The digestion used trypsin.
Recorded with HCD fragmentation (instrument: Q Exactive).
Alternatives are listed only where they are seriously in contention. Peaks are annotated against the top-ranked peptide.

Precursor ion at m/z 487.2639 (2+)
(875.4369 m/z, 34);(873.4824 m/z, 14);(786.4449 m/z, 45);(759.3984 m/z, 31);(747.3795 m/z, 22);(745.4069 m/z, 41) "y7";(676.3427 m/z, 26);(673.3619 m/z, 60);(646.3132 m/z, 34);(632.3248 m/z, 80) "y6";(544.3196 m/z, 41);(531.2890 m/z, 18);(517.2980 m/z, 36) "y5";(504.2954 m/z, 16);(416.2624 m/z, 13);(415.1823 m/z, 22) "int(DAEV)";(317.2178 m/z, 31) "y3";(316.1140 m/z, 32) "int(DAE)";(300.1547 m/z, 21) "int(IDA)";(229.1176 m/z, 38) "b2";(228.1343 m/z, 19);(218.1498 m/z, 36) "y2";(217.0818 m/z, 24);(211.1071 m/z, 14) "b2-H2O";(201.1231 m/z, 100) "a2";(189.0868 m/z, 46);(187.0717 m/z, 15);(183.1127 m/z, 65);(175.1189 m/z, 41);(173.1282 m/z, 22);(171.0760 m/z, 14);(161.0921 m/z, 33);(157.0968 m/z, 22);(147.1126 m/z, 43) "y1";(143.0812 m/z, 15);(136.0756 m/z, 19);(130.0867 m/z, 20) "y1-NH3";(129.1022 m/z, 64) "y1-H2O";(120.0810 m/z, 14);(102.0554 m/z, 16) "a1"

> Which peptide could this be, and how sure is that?
EVIDAEVAK
Certainty: 99%